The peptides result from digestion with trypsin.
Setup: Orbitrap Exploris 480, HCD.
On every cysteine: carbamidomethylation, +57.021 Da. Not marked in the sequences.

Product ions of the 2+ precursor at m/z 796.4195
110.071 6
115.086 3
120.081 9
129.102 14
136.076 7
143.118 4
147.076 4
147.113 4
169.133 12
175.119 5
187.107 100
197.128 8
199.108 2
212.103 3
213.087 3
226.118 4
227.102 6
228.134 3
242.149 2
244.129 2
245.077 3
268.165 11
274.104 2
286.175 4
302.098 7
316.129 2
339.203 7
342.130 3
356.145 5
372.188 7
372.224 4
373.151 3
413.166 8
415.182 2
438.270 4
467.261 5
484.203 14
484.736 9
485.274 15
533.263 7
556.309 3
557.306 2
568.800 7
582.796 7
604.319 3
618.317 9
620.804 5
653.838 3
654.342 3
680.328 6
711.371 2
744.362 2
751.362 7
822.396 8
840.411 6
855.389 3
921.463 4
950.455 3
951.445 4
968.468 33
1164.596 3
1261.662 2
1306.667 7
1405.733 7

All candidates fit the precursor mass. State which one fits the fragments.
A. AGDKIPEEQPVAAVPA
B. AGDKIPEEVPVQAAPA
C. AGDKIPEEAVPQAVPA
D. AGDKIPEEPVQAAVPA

Option A: AGDKIPEEQPVAAVPA. Per candidate, the matched b and y ions number 15 for A, 7 for B, 10 for C and 13 for D.

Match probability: 0.99
Peak assignments:
mz,ion
187.107,y2+
286.175,y3+
372.188,b4+
485.274,b5+
711.371,b7+
840.411,b8+
968.468,b9+
484.736,b9++
533.263,b10++
1164.596,b11+
582.796,b11++
618.317,b12++
1306.667,b13+
653.838,b13++
1405.733,b14+
268.165,y3-H2O+
339.203,y4-H2O+
467.261,b5-H2O+
822.396,b8-H2O+
950.455,b9-H2O+
951.445,b9-NH3+
169.133,int PV-CO
197.128,int PV
199.108,int PE-CO
226.118,int QP
227.102,int PE
242.149,int VAA
244.129,int DK
356.145,int PEE
438.270,int PVAAV
484.203,int PEEQ
680.328,int PEEQPV
654.342,b13++ 13C